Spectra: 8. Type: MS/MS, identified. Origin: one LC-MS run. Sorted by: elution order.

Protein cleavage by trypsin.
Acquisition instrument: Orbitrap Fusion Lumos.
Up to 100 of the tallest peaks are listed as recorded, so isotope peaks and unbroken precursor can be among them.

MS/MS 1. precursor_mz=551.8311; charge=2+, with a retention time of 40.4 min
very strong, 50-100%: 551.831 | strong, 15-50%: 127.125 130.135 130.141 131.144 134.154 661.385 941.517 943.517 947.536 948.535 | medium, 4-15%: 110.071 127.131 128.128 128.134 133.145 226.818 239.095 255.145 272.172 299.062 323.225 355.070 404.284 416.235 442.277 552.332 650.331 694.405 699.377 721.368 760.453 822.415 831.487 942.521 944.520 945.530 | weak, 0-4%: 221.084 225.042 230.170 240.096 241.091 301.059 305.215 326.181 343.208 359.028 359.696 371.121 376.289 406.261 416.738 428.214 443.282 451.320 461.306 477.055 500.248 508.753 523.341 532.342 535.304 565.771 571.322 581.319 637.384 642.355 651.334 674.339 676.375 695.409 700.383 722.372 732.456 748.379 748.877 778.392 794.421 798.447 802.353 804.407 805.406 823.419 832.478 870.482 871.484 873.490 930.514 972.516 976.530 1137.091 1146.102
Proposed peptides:
1. [TMTpro]-VGAEVAPR (prob. 99%)
Identified fragments: 127.125 is tag reporter, 127.131 is tag reporter, 128.128 is tag reporter, 128.134 is tag reporter, 130.135 is tag reporter, 130.141 is tag reporter, 131.144 is tag reporter, 133.145 is tag reporter, 134.154 is tag reporter, 255.145 is y2-NH3, 272.172 is y2, 305.215 is intact tag, 326.181 is y3-NH3, 343.208 is y3, 376.289 is a1, 404.284 is b1, 442.277 is y4, 443.282 is y4 iso1, 461.306 is b2, 532.342 is b3, 551.831 is prec(2+), 552.332 is prec(2+) iso1, 571.322 is y5, 642.355 is y6, 661.385 is b4, 699.377 is y7, 700.383 is y7 iso1, 732.456 is a5, 760.453 is b5, 831.487 is b6

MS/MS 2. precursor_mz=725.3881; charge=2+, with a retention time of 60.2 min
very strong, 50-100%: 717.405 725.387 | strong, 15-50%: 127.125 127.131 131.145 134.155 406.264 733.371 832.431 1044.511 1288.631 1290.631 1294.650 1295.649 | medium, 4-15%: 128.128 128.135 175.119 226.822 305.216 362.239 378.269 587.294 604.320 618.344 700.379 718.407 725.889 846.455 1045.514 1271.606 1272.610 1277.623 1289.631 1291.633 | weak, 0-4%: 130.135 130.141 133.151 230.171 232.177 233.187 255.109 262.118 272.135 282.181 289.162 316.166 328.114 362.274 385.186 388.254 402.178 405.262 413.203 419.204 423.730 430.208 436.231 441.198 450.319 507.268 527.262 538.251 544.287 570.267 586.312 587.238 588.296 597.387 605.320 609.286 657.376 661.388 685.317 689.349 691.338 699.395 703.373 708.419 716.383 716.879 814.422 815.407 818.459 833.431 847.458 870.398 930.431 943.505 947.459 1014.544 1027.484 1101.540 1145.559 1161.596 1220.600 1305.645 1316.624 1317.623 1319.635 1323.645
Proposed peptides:
1. [TMTpro]-TPDDLPAFNR (prob. 99%)
Identified fragments: 127.125 is tag reporter, 127.131 is tag reporter, 128.128 is tag reporter, 128.135 is tag reporter, 130.135 is tag reporter, 130.141 is tag reporter, 131.145 is tag reporter, 133.151 is tag reporter, 134.155 is tag reporter, 175.119 is y1, 262.118 is int FN, 272.135 is y2-NH3, 282.181 is int LPA, 289.162 is y2, 305.216 is intact tag, 316.166 is int PAF, 328.114 is int PDD, 378.269 is a1, 406.264 is b1, 419.204 is y3-NH3, 430.208 is int PAFN, 436.231 is y3, 441.198 is int PDDL, 507.268 is y4, 538.251 is int PDDLP, 587.294 is y5-NH3, 588.296 is y5-NH3 iso1, 604.320 is y5, 605.320 is y5 iso1, 609.286 is int PDDLPA, 618.344 is b3, 700.379 is y6-NH3, 716.383 is prec-H2O(2+), 716.879 is prec-H2O(2+) iso1, 717.405 is y6, 718.407 is y6 iso1, 725.387 is prec(2+), 725.889 is prec(2+) iso1, 733.371 is b4, 814.422 is y7-H2O, 815.407 is y7-NH3, 818.459 is a5, 832.431 is y7, 833.431 is y7 iso1, 846.455 is b5, 847.458 is b5 iso1, 930.431 is y8-NH3, 943.505 is b6, 947.459 is y8, 1014.544 is b7, 1027.484 is y9-NH3, 1044.511 is y9, 1045.514 is y9 iso1

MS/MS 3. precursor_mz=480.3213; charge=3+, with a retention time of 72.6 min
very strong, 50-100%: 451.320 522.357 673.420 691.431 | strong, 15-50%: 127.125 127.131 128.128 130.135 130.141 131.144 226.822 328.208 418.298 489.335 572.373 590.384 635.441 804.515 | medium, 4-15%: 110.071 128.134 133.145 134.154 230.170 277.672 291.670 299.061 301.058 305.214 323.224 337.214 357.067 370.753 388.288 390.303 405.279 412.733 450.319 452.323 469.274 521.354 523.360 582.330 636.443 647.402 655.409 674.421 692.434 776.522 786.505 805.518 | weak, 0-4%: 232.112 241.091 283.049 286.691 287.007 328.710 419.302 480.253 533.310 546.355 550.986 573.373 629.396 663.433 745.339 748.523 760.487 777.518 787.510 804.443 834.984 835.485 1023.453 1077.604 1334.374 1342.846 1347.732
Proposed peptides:
1. [TMTpro]-IATTLIAK[TMTpro] (prob. 99%)
Identified fragments: 127.125 is tag reporter, 127.131 is tag reporter, 128.128 is tag reporter, 128.134 is tag reporter, 130.135 is tag reporter, 130.141 is tag reporter, 131.144 is tag reporter, 133.145 is tag reporter, 134.154 is tag reporter, 305.214 is intact tag, 390.303 is a1, 418.298 is b1, 419.302 is b1 iso1, 451.320 is y1, 452.323 is y1 iso1, 489.335 is b2, 522.357 is y2, 523.360 is y2 iso1, 572.373 is b3-H2O, 573.373 is b3-H2O iso1, 590.384 is b3, 635.441 is y3, 636.443 is y3 iso1, 663.433 is a4, 673.420 is b4-H2O, 674.421 is b4-H2O iso1, 691.431 is b4, 692.434 is b4 iso1, 748.523 is y4, 776.522 is a5, 786.505 is b5-H2O, 787.510 is b5-H2O iso1, 804.515 is b5, 805.518 is b5 iso1

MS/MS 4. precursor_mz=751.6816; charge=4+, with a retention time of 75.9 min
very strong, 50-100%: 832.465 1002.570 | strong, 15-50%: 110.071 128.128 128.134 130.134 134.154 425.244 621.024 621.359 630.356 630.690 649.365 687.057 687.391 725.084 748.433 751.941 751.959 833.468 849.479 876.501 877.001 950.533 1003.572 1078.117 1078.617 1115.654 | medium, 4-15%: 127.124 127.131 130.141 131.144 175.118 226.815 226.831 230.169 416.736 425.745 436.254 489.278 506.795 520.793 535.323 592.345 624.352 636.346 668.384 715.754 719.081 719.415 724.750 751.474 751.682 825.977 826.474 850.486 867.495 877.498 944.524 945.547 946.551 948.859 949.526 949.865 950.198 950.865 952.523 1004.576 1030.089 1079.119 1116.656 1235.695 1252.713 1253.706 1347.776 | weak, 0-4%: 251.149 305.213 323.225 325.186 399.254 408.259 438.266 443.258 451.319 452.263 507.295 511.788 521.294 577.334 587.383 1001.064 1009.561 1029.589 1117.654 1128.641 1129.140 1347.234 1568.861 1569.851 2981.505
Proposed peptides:
1. [TMTpro]-MVGGVTPGK[TMTpro]GGTTHLGLPVFNTVR (prob. 99%)
Identified fragments: 110.071 is imm. H, 127.124 is tag reporter, 127.131 is tag reporter, 128.128 is tag reporter, 128.134 is tag reporter, 130.134 is tag reporter, 130.141 is tag reporter, 131.144 is tag reporter, 134.154 is tag reporter, 175.118 is y1, 251.149 is int HL, 305.213 is intact tag, 408.259 is a1, 416.736 is y7(2+), 436.254 is b1, 489.278 is y4, 535.323 is b2, 587.383 is int PGK[TMTpro], 592.345 is b3, 630.356 is b14(3+), 630.690 is b14(3+) iso1, 636.346 is y5, 649.365 is b4, 668.384 is y12-H2O(2+), 687.057 is b16(3+), 687.391 is b16(3+) iso1, 719.081 is y18(3+), 719.415 is y18(3+) iso1, 724.750 is b17(3+), 725.084 is b17(3+) iso1, 748.433 is b5, 751.682 is prec(4+), 825.977 is b12(2+), 826.474 is b12(2+) iso1, 832.465 is y7, 833.468 is y7 iso1, 849.479 is b6, 850.486 is b6 iso1, 867.495 is b13-H2O(2+), 876.501 is b13(2+), 877.001 is b13(2+) iso1, 877.498 is b13(2+) iso2, 945.547 is y8, 946.551 is y8 iso1, 1002.570 is y9, 1003.572 is y9 iso1, 1004.576 is y9 iso2, 1029.589 is y17(2+), 1030.089 is y17(2+) iso1, 1078.117 is y18(2+), 1078.617 is y18(2+) iso1, 1079.119 is y18(2+) iso2, 1115.654 is y10, 1116.656 is y10 iso1, 1117.654 is y10 iso2, 1128.641 is y19(2+), 1129.140 is y19(2+) iso1, 1235.695 is y11-NH3, 1252.713 is y11, 1253.706 is y11 iso1, 1568.861 is y15, 1569.851 is y15 iso1

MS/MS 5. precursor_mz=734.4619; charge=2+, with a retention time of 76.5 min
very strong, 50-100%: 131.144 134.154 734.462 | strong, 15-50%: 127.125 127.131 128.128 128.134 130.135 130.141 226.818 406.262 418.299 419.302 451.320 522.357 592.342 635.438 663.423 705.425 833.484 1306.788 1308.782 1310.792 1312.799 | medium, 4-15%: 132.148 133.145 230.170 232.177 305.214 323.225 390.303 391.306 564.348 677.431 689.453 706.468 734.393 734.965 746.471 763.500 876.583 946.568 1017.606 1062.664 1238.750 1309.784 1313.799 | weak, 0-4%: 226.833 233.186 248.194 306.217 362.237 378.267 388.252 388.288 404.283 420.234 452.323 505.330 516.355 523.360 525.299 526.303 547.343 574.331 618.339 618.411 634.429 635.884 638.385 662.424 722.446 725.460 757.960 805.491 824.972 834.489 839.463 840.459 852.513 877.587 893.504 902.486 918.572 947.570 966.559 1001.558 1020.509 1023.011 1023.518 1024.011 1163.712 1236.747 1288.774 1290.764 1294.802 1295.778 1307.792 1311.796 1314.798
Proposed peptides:
1. [TMTpro]-TWIQLAK[TMTpro] (prob. 99%)
Identified fragments: 127.125 is tag reporter, 127.131 is tag reporter, 128.128 is tag reporter, 128.134 is tag reporter, 130.135 is tag reporter, 130.141 is tag reporter, 131.144 is tag reporter, 132.148 is tag reporter, 133.145 is tag reporter, 134.154 is tag reporter, 305.214 is intact tag, 306.217 is intact tag iso1, 378.267 is a1, 406.262 is b1, 451.320 is y1, 452.323 is y1 iso1, 505.330 is y2-NH3, 522.357 is y2, 523.360 is y2 iso1, 564.348 is a2, 574.331 is b2-H2O, 592.342 is b2, 618.411 is y3-NH3, 635.438 is y3, 677.431 is a3, 705.425 is b3, 725.460 is prec-H2O(2+), 734.462 is prec(2+), 734.965 is prec(2+) iso1, 746.471 is y4-NH3, 763.500 is y4, 805.491 is a4, 833.484 is b4, 834.489 is b4 iso1, 876.583 is y5, 877.587 is y5 iso1, 918.572 is a5, 946.568 is b5, 947.570 is b5 iso1, 1017.606 is b6, 1062.664 is y6

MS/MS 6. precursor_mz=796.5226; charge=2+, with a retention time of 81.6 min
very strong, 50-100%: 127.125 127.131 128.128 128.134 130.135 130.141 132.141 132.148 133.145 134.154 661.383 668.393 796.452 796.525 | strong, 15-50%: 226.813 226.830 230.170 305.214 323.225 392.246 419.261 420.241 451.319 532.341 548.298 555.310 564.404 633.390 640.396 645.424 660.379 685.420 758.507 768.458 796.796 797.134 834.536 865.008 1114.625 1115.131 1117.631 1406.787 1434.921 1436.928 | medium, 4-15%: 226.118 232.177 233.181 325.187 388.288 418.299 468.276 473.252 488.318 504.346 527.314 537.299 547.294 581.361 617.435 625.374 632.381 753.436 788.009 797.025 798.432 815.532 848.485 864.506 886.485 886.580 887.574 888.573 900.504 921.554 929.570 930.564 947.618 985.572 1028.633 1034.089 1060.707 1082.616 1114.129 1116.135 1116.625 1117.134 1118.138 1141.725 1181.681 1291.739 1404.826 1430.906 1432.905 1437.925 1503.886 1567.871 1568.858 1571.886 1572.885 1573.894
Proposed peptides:
1. [TMTpro]-NLLIGNVIK[TMTpro] (prob. 99%)
Identified fragments: 127.125 is tag reporter, 127.131 is tag reporter, 128.128 is tag reporter, 128.134 is tag reporter, 130.135 is tag reporter, 130.141 is tag reporter, 132.141 is tag reporter, 132.148 is tag reporter, 133.145 is tag reporter, 134.154 is tag reporter, 305.214 is intact tag, 419.261 is b1, 451.319 is y1, 504.346 is a2, 532.341 is b2, 564.404 is y2, 617.435 is a3, 645.424 is b3, 758.507 is b4, 788.009 is prec-NH3(2+), 796.525 is prec(2+), 797.025 is prec(2+) iso1, 815.532 is b5, 834.536 is y5, 929.570 is b6, 947.618 is y6, 1028.633 is b7, 1060.707 is y7, 1141.725 is b8

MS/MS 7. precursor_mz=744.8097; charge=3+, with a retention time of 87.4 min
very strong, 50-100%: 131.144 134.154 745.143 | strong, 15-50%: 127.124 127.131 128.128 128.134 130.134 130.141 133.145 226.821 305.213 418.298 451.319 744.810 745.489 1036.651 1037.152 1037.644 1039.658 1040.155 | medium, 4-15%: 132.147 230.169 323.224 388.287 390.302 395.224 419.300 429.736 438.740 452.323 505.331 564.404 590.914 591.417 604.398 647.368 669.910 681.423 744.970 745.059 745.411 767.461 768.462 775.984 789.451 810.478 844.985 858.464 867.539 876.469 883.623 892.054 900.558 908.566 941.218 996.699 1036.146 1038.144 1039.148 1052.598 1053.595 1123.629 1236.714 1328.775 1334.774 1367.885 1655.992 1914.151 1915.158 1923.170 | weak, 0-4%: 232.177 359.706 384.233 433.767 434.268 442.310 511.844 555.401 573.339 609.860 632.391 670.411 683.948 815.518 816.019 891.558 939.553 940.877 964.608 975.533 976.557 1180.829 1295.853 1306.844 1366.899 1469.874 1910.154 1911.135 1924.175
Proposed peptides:
1. [TMTpro]-ISVYVADALLK[TMTpro]K[TMTpro] (prob. 99%)
Identified fragments: 127.124 is tag reporter, 127.131 is tag reporter, 128.128 is tag reporter, 128.134 is tag reporter, 130.134 is tag reporter, 130.141 is tag reporter, 131.144 is tag reporter, 132.147 is tag reporter, 133.145 is tag reporter, 134.154 is tag reporter, 305.213 is intact tag, 390.302 is a1, 418.298 is b1, 419.300 is b1 iso1, 442.310 is y2(2+), 451.319 is y1, 452.323 is y1 iso1, 505.331 is b2, 555.401 is y4(2+), 590.914 is y5(2+), 591.417 is y5(2+) iso1, 604.398 is b3, 683.948 is y7(2+), 744.810 is prec(3+), 767.461 is b4, 768.462 is b4 iso1, 883.623 is y2, 891.558 is b11(2+), 892.054 is b11(2+) iso1, 996.699 is y3, 1052.598 is b7, 1053.595 is b7 iso1, 1123.629 is b8, 1180.829 is y5, 1236.714 is b9, 1295.853 is y6, 1366.899 is y7

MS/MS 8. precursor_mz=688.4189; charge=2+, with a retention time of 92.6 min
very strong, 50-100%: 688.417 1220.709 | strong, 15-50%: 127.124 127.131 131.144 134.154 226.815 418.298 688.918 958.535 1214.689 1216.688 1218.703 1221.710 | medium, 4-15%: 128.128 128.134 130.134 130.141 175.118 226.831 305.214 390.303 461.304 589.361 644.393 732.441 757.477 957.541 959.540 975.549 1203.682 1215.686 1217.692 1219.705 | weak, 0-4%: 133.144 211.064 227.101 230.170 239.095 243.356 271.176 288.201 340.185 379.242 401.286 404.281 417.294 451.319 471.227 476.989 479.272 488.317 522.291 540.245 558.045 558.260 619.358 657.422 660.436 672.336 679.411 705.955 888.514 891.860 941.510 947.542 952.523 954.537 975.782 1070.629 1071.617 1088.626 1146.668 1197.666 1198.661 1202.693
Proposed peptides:
1. [TMTpro]-LPELMSLLR (prob. 99%)
Identified fragments: 127.124 is tag reporter, 127.131 is tag reporter, 128.128 is tag reporter, 128.134 is tag reporter, 130.134 is tag reporter, 130.141 is tag reporter, 131.144 is tag reporter, 133.144 is tag reporter, 134.154 is tag reporter, 175.118 is y1, 271.176 is y2-NH3, 288.201 is y2, 305.214 is intact tag, 340.185 is int PEL, 390.303 is a1, 401.286 is y3, 418.298 is b1, 471.227 is int PELM, 488.317 is y4, 558.260 is int PELMS, 619.358 is y5, 644.393 is b3, 679.411 is prec-H2O(2+), 688.417 is prec(2+), 688.918 is prec(2+) iso1, 732.441 is y6, 757.477 is b4, 888.514 is b5, 941.510 is y8-NH3, 957.541 is b6-H2O, 958.535 is y8, 959.540 is y8 iso1, 975.549 is b6, 1070.629 is b7-H2O, 1088.626 is b7